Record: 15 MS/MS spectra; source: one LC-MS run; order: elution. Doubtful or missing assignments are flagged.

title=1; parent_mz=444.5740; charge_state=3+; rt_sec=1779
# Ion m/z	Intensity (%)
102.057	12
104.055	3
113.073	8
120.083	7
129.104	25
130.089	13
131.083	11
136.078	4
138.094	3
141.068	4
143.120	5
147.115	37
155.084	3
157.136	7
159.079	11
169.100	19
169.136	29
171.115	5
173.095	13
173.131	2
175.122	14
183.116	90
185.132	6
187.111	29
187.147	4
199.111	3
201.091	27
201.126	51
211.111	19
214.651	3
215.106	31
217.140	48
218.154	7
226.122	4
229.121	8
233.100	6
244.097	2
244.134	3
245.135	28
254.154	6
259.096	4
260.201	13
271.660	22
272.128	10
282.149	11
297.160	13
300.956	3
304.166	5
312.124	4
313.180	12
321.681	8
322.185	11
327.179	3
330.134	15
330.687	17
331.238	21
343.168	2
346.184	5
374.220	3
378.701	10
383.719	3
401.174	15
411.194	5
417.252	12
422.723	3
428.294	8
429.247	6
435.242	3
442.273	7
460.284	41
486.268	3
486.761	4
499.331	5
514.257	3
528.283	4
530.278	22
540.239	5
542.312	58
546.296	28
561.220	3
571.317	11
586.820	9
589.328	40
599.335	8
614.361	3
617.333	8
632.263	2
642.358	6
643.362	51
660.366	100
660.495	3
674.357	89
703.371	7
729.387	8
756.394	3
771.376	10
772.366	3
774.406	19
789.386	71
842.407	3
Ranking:
1. GTISDKDDAPLAK as its M+1 isotope (firm, 99%)
Labelled peaks:
m/z 201.126: y2-NH3
m/z 147.115: y1
m/z 129.104: y1-H2O
m/z 530.278: y10++
m/z 331.238: y3
m/z 130.089: y1-NH3
m/z 131.083: a2
m/z 159.079: b2
m/z 586.820: y11++
m/z 729.387: y7
m/z 428.294: y4
m/z 218.154: y2
m/z 254.154: b3-H2O
m/z 429.247: y8++
m/z 499.331: y5
m/z 486.761: y9++
m/z 141.068: b2-H2O
m/z 214.651: y4++
m/z 614.361: y6

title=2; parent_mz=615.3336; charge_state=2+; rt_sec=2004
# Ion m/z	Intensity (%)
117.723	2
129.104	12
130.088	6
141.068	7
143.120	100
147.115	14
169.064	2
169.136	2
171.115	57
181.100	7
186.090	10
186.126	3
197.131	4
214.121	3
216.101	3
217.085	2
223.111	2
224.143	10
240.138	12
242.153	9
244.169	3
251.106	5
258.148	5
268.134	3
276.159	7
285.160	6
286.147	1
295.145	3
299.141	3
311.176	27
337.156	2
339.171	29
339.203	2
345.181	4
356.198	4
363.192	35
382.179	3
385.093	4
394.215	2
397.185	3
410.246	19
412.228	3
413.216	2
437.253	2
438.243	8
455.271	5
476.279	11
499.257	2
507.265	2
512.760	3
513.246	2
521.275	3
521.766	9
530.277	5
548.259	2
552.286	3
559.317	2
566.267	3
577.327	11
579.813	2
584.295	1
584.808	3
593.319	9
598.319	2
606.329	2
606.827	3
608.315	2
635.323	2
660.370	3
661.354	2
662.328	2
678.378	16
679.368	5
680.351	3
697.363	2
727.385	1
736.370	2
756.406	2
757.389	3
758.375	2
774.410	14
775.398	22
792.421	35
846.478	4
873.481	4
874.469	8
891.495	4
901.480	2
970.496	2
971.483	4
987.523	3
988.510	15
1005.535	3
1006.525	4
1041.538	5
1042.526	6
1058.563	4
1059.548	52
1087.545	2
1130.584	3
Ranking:
1. AVANVN[Ammonia-loss]TTISEK (tentative, 45%)
2. AVAN[Ammonia-loss]VNTTISEK (speculative, 25%)
3. anything else (speculative, 30%)
Labelled peaks, assuming the first:
m/z 143.120: a2
m/z 171.115: b2
m/z 1059.548: y10
m/z 363.192: y3
m/z 339.171: b4-NH3
m/z 775.398: y7
m/z 678.378: y6
m/z 988.510: y9
m/z 147.115: y1
m/z 129.104: y1-H2O
m/z 476.279: y4
m/z 577.327: y5
m/z 186.090: int. AN
m/z 224.143: b3-H2O
m/z 242.153: b3
m/z 521.766: y10-NH3++
m/z 874.469: y8
m/z 438.243: b5-NH3
m/z 276.159: y2
m/z 1042.526: y10-NH3
m/z 130.088: y1-NH3
m/z 285.160: int. VAN
m/z 455.271: b5
m/z 258.148: y2-H2O
m/z 530.277: y10++
m/z 1041.538: y10-H2O
m/z 971.483: y9-NH3
m/z 356.198: b4
m/z 345.181: y3-H2O
m/z 521.275: y10-H2O++
m/z 660.370: y6-H2O
m/z 186.126: int. NV-CO
m/z 552.286: b6
m/z 382.179: int. ANVN[Ammonia-loss]
m/z 214.121: int. NV
m/z 757.389: y7-H2O
m/z 579.813: y11++
m/z 970.496: y9-H2O
m/z 437.253: b5-H2O
m/z 758.375: y7-NH3
m/z 736.370: b8-H2O
m/z 217.085: int. SE
m/z 559.317: y5-H2O
m/z 606.329: precursor-H2O++
m/z 661.354: y6-NH3
m/z 635.323: b7-H2O

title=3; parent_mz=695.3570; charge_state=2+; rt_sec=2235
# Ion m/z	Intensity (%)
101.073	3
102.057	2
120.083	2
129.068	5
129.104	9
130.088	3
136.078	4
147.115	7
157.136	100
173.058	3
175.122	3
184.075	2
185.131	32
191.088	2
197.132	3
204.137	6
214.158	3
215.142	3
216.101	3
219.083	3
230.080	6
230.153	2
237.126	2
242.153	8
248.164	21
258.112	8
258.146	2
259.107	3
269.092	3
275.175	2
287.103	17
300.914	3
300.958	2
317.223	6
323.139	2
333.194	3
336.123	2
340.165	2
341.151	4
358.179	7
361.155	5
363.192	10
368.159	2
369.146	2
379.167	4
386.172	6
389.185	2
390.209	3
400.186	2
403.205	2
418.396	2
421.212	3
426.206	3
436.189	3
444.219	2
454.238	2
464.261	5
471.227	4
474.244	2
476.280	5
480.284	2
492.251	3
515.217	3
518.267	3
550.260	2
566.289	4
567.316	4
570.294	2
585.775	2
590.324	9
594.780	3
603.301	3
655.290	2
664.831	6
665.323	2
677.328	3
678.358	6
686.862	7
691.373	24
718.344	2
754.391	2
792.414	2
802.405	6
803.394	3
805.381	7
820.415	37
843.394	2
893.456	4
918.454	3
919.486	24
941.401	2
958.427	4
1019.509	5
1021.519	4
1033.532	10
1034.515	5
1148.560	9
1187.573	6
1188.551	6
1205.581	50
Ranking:
1. AIGNN[Deamidated]VETNLDTK (tentative, 50%)
2. AIGN[Deamidated]NVETNLDTK (tentative, 45%)
Labelled peaks, assuming the first:
m/z 157.136: a2
m/z 1205.581: y11
m/z 820.415: y7
m/z 185.131: b2
m/z 919.486: y8
m/z 691.373: y6
m/z 248.164: y2
m/z 287.103: int. GNN[Deamidated]
m/z 363.192: y3
m/z 129.104: y1-H2O
m/z 590.324: y5
m/z 1148.560: y10
m/z 242.153: b3
m/z 147.115: y1
m/z 386.172: int. GNN[Deamidated]V
m/z 230.080: int. NN[Deamidated]
m/z 802.405: y7-H2O
m/z 1188.551: y11-NH3
m/z 1187.573: y11-H2O
m/z 476.280: y4
m/z 1034.515: y9
m/z 471.227: b5
m/z 603.301: y11++
m/z 594.780: y11-NH3++
m/z 803.394: y7-NH3
m/z 214.158: a3
m/z 216.101: int. TN
m/z 130.088: y1-NH3
m/z 444.219: int. VETN
m/z 230.153: y2-H2O
m/z 400.186: int. IGNN[Deamidated]
m/z 102.057: Imm-E
m/z 570.294: b6

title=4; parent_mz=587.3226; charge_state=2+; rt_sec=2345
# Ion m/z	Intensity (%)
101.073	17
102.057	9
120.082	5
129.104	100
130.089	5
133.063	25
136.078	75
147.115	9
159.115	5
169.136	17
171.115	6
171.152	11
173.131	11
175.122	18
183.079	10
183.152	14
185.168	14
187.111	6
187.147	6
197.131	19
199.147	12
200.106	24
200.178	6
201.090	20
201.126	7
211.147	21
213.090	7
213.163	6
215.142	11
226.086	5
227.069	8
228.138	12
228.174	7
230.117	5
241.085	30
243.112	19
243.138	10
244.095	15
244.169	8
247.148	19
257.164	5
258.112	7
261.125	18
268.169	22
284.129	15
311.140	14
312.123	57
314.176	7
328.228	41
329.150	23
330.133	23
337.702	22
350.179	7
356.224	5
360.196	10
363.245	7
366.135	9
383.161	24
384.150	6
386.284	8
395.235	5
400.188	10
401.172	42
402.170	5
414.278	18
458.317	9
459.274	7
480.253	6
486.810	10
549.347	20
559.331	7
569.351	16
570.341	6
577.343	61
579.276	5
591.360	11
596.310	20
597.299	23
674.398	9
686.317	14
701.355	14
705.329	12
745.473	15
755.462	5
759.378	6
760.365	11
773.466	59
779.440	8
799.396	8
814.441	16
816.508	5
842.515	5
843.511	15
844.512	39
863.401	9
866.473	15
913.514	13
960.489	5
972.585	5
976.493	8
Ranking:
1. KVSVYPVAQ[Ammonia-loss]EA (fair, 65%)
2. anything else (speculative, 35%)
Labelled peaks:
m/z 136.078: Imm-Y
m/z 577.343: b5
m/z 773.466: b7
m/z 312.123: y3-H2O
m/z 401.172: y4
m/z 844.512: b8
m/z 383.161: y4-H2O
m/z 597.299: y6
m/z 330.133: y3
m/z 268.169: int. PVA
m/z 337.702: b6++
m/z 211.147: b2-NH3
m/z 201.090: y2-H2O
m/z 549.347: a5
m/z 414.278: b4
m/z 745.473: a7
m/z 760.365: y7
m/z 360.196: int. VYP
m/z 674.398: b6
m/z 102.057: Imm-E
m/z 386.284: a4
m/z 559.331: b5-H2O
m/z 228.174: b2
m/z 350.179: int. SVY
m/z 200.178: a2
m/z 816.508: a8
m/z 755.462: b7-H2O

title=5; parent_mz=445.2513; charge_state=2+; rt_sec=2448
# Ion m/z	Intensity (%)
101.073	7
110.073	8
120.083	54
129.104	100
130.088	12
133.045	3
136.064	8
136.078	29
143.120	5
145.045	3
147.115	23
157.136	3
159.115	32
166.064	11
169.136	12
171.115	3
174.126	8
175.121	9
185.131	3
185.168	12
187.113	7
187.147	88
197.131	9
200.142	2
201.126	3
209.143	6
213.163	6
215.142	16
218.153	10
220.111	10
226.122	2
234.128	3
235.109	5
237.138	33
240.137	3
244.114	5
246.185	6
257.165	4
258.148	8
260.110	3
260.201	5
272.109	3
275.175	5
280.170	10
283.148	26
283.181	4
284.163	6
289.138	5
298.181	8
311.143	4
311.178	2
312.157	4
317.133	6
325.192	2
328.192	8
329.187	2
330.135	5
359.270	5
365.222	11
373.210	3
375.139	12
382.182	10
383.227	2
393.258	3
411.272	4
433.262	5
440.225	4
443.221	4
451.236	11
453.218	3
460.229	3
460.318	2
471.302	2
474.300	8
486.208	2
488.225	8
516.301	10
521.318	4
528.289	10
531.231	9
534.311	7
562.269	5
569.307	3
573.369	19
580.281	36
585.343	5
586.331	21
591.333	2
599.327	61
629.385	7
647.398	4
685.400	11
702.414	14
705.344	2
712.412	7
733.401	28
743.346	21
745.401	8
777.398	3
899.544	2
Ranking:
1. [Carbamidomethyl]-VC[Carbamidomethyl]VDLVK (fair, 75%)
2. anything else (speculative, 25%)
Labelled peaks:
m/z 129.104: a1
m/z 733.401: y6
m/z 147.115: y1
m/z 573.369: y5
m/z 375.139: int. C[Carbamidomethyl]VD
m/z 130.088: y1-NH3
m/z 531.231: b4
m/z 474.300: y4
m/z 488.225: int. C[Carbamidomethyl]VDL
m/z 328.192: int. VDL
m/z 317.133: b2
m/z 246.185: y2
m/z 359.270: y3
m/z 289.138: a2
m/z 133.045: Imm-C(cam)

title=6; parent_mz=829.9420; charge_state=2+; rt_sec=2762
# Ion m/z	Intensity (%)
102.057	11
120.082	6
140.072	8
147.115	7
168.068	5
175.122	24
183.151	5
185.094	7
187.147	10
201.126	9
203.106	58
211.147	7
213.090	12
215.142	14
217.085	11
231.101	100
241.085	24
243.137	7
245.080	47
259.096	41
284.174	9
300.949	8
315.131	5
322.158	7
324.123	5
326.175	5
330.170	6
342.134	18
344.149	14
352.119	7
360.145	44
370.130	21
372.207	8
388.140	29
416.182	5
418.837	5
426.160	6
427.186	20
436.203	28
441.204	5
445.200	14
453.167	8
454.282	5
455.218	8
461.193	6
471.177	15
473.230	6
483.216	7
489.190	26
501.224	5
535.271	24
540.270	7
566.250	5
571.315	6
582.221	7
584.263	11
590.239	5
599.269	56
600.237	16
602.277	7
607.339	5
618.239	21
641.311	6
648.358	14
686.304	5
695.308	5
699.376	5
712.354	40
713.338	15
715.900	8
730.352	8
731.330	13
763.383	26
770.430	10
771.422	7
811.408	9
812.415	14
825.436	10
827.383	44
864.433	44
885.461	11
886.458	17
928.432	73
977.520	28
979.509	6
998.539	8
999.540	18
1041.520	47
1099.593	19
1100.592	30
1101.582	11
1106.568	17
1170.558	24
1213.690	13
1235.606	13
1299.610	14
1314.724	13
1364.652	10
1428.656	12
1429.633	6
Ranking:
1. DEVTLTLDTSGAGLHK as its M+2 isotope (good, 90%)
Labelled peaks:
m/z 245.080: b2
m/z 1100.592: y11 isotope
m/z 427.186: b4-H2O
m/z 1099.593: y11
m/z 999.540: y10 isotope
m/z 886.458: y9 isotope
m/z 648.358: y13-H2O++
m/z 344.149: b3
m/z 445.200: b4
m/z 217.085: a2
m/z 885.461: y9
m/z 102.057: Imm-E
m/z 770.430: y8
m/z 284.174: y2
m/z 998.539: y10
m/z 771.422: y15++
m/z 540.270: b5-H2O
m/z 147.115: y1
m/z 641.311: b6-H2O
m/z 454.282: y4

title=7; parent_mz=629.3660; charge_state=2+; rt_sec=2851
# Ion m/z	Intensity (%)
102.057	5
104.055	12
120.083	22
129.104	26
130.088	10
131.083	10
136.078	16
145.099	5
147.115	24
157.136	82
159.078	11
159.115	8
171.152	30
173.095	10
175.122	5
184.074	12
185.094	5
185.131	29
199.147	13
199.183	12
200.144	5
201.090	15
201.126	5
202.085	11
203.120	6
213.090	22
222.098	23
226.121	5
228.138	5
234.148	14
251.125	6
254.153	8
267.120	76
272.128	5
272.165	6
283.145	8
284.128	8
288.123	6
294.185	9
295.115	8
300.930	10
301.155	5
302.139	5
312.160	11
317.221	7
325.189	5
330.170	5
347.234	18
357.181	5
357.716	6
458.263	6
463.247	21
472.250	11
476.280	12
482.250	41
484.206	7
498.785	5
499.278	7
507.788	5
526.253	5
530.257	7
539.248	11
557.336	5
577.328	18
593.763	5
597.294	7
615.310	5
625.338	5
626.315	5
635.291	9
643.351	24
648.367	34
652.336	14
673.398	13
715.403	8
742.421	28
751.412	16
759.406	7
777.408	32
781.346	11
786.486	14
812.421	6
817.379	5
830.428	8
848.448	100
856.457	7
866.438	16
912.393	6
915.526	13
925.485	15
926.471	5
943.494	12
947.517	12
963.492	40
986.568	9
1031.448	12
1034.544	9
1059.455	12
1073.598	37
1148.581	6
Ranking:
1. AISAEINELAVK (firm, 99%)
Peptide ends: one end was not made by the enzyme
Labelled peaks:
m/z 157.136: a2
m/z 1073.598: y10
m/z 185.131: b2
m/z 129.104: y1-H2O
m/z 147.115: y1
m/z 786.486: y7
m/z 915.526: y8
m/z 673.398: y6
m/z 472.250: b5
m/z 130.088: y1-NH3
m/z 986.568: y9
m/z 254.153: b3-H2O
m/z 317.221: y3
m/z 272.165: b3
m/z 458.263: y8++
m/z 102.057: Imm-E
m/z 325.189: b4-H2O

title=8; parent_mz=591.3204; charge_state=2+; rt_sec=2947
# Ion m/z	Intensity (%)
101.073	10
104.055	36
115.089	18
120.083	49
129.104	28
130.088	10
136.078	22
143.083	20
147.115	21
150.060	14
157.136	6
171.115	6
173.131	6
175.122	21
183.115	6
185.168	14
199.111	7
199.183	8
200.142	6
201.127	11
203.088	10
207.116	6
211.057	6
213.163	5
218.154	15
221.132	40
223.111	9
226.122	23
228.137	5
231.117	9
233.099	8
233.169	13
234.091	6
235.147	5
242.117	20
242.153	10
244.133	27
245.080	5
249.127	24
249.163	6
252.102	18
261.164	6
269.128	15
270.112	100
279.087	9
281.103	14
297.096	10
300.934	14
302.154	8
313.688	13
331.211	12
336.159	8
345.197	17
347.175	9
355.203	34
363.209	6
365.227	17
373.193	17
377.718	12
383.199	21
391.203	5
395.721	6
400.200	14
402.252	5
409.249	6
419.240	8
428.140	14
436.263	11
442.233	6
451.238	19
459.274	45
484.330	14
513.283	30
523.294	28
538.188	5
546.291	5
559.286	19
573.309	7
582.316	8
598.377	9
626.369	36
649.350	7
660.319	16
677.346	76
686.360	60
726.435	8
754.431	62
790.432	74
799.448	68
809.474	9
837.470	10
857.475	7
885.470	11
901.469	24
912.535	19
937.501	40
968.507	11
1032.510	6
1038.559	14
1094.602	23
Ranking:
1. SQ[Ammonia-loss]AILYSAFAK (fair, 70%)
2. anything else (speculative, 30%)
Labelled peaks:
m/z 270.112: b3
m/z 799.448: y7
m/z 686.360: y6
m/z 120.083: Imm-F
m/z 355.203: a4
m/z 129.104: y1-H2O
m/z 523.294: y5
m/z 1094.602: y10
m/z 136.078: Imm-Y
m/z 147.115: y1
m/z 383.199: b4
m/z 242.117: a3
m/z 912.535: y8
m/z 252.102: b3-H2O
m/z 365.227: y3
m/z 218.154: y2
m/z 201.127: y2-NH3
m/z 436.263: y4
m/z 130.088: y1-NH3
m/z 419.240: y4-NH3
m/z 582.316: precursor-H2O++
m/z 200.142: y2-H2O
m/z 409.249: int. Q[Ammonia-loss]AIL

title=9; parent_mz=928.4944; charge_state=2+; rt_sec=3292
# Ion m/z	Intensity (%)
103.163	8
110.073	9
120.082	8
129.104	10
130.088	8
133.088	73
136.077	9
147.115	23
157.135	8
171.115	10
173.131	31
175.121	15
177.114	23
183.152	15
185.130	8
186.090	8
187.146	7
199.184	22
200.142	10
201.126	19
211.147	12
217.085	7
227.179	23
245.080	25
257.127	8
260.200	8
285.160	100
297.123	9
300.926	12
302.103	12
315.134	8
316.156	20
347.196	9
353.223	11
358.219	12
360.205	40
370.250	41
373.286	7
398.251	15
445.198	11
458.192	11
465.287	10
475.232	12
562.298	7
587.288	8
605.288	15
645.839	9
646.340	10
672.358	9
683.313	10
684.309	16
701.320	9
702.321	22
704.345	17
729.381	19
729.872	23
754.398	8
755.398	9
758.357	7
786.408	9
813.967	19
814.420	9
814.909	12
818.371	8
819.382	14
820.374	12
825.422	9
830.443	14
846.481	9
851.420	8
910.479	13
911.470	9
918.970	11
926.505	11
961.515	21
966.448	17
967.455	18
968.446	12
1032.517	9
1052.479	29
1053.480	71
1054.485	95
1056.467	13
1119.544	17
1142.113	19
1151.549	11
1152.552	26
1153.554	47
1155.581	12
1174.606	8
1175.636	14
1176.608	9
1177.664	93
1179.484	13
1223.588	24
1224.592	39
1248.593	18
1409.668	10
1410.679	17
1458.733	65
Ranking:
1. IGNLPIESW[Oxidation]TGPLDAEK (fair, 75%)
2. anything else (speculative, 25%)
Labelled peaks:
m/z 285.160: b3
m/z 1458.733: y13
m/z 370.250: a4
m/z 729.872: y13++
m/z 147.115: y1
m/z 729.381: y7
m/z 1248.593: y11
m/z 1119.544: y10
m/z 398.251: b4
m/z 830.443: y8
m/z 445.198: y4-NH3
m/z 129.104: y1-H2O
m/z 171.115: b2
m/z 786.408: y14++
m/z 1032.517: y9
m/z 347.196: y3
m/z 672.358: y6
m/z 130.088: y1-NH3

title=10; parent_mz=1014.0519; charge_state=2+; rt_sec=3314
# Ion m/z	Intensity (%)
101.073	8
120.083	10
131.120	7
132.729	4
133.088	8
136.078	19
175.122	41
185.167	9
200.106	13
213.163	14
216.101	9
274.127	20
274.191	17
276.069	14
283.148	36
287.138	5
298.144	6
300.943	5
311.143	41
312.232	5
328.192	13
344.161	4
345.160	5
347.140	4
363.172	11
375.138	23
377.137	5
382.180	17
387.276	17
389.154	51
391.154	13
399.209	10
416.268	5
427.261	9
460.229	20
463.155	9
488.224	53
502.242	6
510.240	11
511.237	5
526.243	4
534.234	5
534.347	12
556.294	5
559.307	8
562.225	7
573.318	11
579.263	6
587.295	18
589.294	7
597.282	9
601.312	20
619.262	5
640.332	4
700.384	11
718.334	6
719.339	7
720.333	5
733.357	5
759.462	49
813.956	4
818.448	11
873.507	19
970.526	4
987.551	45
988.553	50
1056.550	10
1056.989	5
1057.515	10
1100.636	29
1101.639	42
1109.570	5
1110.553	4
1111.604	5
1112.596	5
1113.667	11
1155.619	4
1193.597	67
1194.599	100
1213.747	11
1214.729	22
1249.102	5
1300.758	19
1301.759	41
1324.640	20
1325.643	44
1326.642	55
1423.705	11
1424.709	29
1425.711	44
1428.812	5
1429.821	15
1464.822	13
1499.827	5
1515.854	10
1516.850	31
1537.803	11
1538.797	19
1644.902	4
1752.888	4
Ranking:
1. FYAQSQSLINNPQFLVR as its M+2 isotope (good, 95%)
Labelled peaks:
m/z 988.553: y8 isotope
m/z 759.462: y6
m/z 987.551: y8
m/z 1101.639: y9 isotope
m/z 311.143: b2
m/z 1301.759: y11 isotope
m/z 175.122: y1
m/z 283.148: a2
m/z 1516.850: y13 isotope
m/z 1100.636: y9
m/z 873.507: y7
m/z 1300.758: y11
m/z 136.078: Imm-Y
m/z 387.276: y3
m/z 274.191: y2
m/z 382.180: b3
m/z 1429.821: y12 isotope
m/z 534.347: y4
m/z 510.240: b4
m/z 363.172: int. YAQ
m/z 1515.854: y13
m/z 120.083: Imm-F
m/z 101.073: Imm-Q
m/z 579.263: b5-H2O
m/z 1428.812: y12
m/z 287.138: int. AQS
m/z 344.161: int. QSQ
m/z 970.526: y8-NH3

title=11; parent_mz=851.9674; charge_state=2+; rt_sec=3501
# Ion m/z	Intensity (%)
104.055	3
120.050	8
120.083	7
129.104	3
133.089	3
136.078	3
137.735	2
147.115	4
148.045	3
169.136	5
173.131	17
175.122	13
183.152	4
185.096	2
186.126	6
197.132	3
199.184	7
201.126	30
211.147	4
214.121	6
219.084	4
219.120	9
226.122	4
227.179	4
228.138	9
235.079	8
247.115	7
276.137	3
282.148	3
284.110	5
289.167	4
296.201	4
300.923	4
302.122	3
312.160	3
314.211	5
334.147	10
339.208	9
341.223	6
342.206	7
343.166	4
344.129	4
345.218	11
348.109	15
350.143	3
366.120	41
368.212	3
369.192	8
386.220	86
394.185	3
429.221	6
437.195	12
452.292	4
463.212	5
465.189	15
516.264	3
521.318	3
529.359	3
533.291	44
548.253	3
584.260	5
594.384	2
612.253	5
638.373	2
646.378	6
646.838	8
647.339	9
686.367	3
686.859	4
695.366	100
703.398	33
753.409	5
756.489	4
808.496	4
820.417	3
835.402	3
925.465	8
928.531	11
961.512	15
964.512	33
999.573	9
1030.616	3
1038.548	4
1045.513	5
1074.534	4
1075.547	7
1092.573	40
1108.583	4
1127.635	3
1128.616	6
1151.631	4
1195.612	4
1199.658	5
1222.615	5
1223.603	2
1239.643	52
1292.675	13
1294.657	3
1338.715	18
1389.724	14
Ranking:
1. SILPPSFPYLNEPTK (firm, 99%)
Peptide ends: one end was not made by the enzyme
Labelled peaks:
m/z 695.366: y12++
m/z 201.126: b2
m/z 173.131: a2
m/z 961.512: y8
m/z 1389.724: y12
m/z 1292.675: y11
m/z 345.218: y3
m/z 647.339: y11++ isotope
m/z 646.838: y11++
m/z 120.083: Imm-F
m/z 429.221: int. PPSF
m/z 314.211: b3
m/z 147.115: y1
m/z 296.201: b3-H2O
m/z 1195.612: y10
m/z 1108.583: y9
m/z 129.104: y1-H2O
m/z 282.148: int. PPS
m/z 136.078: Imm-Y

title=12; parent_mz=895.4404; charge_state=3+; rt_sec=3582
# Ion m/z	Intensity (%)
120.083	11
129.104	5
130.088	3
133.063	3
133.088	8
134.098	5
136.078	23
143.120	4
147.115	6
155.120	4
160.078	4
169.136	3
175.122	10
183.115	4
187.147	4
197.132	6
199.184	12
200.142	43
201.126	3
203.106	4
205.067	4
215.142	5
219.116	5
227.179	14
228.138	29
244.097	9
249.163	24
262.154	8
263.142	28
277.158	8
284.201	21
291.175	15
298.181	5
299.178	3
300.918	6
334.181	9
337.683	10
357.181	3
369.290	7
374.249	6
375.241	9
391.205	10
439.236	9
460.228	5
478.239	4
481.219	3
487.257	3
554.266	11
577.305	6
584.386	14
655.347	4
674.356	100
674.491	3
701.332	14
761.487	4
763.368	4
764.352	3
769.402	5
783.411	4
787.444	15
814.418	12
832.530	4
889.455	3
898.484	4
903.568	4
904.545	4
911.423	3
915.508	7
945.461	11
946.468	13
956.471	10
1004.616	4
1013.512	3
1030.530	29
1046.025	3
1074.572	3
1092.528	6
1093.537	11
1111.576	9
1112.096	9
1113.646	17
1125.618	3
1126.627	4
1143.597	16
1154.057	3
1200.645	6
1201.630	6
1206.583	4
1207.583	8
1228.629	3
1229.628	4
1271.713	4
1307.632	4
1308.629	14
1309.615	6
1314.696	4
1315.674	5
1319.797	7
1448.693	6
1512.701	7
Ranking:
1. NIYSMTASELEENGIDQLPSDLSR as its M+2 isotope (tentative, 60%)
2. NIYSMTASELEEN[Deamidated]GIDQLPSDLSR as its M+1 isotope (speculative, 35%)
Labelled peaks, assuming the first:
m/z 674.356: y6
m/z 200.142: a2
m/z 1030.530: y9
m/z 228.138: b2
m/z 136.078: Imm-Y
m/z 787.444: y7
m/z 1093.537: b10-H2O isotope
m/z 175.122: y1
m/z 337.683: y6++
m/z 391.205: b3
m/z 375.241: y3
m/z 262.154: y2
m/z 915.508: y8
m/z 1092.528: b10-H2O
m/z 1200.645: y11
m/z 577.305: y5
m/z 460.228: b4-H2O
m/z 298.181: int. LPS
m/z 763.368: b7-H2O
m/z 478.239: b4
m/z 898.484: y8-NH3
m/z 1126.627: y10-H2O isotope
m/z 1314.696: y12
m/z 1013.512: y9-NH3
m/z 357.181: int. IDQ
m/z 1125.618: y10-H2O
m/z 764.352: b7-NH3

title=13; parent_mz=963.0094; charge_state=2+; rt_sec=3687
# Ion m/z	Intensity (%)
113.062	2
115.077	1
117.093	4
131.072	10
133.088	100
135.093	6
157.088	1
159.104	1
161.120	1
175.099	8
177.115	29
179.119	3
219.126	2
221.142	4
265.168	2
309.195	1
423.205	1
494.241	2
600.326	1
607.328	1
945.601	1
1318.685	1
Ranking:
1. N[Deamidated]GLHALTAEAAADMALAGVK (tentative, 55%)
2. anything else (tentative, 45%)
Labelled peaks:
m/z 494.241: b5
m/z 1318.685: y14
m/z 607.328: b6
m/z 423.205: b4

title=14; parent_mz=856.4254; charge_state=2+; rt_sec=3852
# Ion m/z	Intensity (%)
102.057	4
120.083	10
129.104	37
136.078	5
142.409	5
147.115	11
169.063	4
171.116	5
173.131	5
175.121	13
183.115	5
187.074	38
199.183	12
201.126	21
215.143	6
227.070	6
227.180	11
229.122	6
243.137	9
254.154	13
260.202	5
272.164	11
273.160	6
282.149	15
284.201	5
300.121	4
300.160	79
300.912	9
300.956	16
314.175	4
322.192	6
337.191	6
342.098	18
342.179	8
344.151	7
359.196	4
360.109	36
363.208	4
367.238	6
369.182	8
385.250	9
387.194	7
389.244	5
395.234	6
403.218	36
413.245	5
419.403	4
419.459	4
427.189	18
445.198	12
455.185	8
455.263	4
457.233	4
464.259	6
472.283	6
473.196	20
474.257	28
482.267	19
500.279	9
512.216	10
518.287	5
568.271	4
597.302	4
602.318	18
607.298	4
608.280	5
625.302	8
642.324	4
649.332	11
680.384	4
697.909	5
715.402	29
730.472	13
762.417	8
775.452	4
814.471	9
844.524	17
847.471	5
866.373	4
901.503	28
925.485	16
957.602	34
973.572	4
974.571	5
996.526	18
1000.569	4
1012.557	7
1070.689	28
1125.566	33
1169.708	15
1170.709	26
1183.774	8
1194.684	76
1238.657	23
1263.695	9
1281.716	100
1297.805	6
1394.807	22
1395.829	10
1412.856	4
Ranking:
1. EDDIIEAYIMEEIK as its M+1 isotope (firm, 99%)
Labelled peaks:
m/z 129.104: y1-H2O
m/z 360.109: b3
m/z 1125.566: y9
m/z 1238.657: y10
m/z 473.196: b4
m/z 996.526: y8
m/z 342.098: b3-H2O
m/z 925.485: y7
m/z 445.198: a4
m/z 147.115: y1
m/z 649.332: y5
m/z 500.279: y4-H2O
m/z 762.417: y6
m/z 455.185: b4-H2O
m/z 227.070: b2-H2O
m/z 136.078: Imm-Y
m/z 389.244: y3
m/z 518.287: y4
m/z 260.202: y2
m/z 102.057: a1
m/z 568.271: b5-H2O

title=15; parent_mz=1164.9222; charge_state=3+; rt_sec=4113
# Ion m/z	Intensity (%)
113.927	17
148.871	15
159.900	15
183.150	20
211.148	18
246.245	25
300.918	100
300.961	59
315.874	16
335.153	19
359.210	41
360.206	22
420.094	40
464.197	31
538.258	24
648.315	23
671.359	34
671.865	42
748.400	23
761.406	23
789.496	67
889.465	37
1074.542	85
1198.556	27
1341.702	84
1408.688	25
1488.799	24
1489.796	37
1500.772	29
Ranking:
1. LGLFNETEMYPLPIEEC[Carbamidomethyl]LPAVGQGALAIEC[Carbamidomethyl]R as its M+2 isotope (good, 90%)
Labelled peaks:
m/z 1074.542: y10
m/z 1341.702: y13
m/z 671.865: y13++ isotope
m/z 889.465: y8
m/z 671.359: y13++
m/z 464.197: y3
m/z 1198.556: b10
m/z 1408.688: b12
m/z 761.406: y6
m/z 648.315: y5
m/z 335.153: y2

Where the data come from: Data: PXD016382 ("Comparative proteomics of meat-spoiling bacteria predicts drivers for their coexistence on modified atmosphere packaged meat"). Sample conditions: material: bacterial cells; medium: meat simulation medium; time: exponential growth phase. Proteolytic enzyme: trypsin. MS instrument: Q Exactive HF-X | fragmentation: HCD.